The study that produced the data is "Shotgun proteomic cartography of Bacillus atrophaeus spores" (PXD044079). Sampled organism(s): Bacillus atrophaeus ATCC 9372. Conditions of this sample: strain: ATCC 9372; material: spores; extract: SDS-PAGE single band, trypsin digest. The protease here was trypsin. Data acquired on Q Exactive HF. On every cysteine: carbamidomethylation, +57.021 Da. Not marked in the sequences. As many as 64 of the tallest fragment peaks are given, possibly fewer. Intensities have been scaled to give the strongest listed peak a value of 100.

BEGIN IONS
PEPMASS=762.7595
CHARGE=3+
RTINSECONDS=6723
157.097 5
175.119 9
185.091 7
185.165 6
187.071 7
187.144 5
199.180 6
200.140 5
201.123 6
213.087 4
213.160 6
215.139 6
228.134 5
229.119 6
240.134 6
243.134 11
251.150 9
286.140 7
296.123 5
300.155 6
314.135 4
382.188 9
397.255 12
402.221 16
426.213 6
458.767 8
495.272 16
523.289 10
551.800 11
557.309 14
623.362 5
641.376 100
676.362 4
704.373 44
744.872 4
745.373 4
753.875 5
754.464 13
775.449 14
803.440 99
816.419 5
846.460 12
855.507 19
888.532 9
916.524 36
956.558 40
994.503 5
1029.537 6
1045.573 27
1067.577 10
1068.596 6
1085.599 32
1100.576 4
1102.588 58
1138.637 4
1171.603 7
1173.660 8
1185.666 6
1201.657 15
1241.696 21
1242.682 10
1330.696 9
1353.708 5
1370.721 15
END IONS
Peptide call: RALSEFVIEGVETTIPFHLK (strong)
Theoretical neutral mass: 2285.2420 Da | Mass error: +6.4 ppm | Cleavages seen: 12 of 19 | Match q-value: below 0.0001 | Order not shown by the fragments: R1-E5, P16-F17, H18-K20
Marked peaks:
GV internal	157.097
VI-CO internal	185.165
EG internal	187.071
TI-CO internal	187.144
LS internal	201.123
VI internal	213.160
TI internal	215.139
VE internal	229.119
IE internal	243.134
HL internal	251.150
EGV internal	286.140
IEG internal	300.155
PFH internal	382.188
y3	397.255
b7^2	402.221
b8^2	458.767
IPFH internal	495.272
b9^2	523.289
b10^2	551.800
b5	557.309
y5	641.376
b6	704.373
y6	754.464
a7	775.449
b7	803.440
y7	855.507
a8	888.532
b8	916.524
y8	956.558
b9	1045.573
y9-H2O	1067.577
y9	1085.599
b10	1102.588
a11	1173.660
b11	1201.657
y11	1241.696
b12	1330.696
y12-NH3	1353.708
y12	1370.721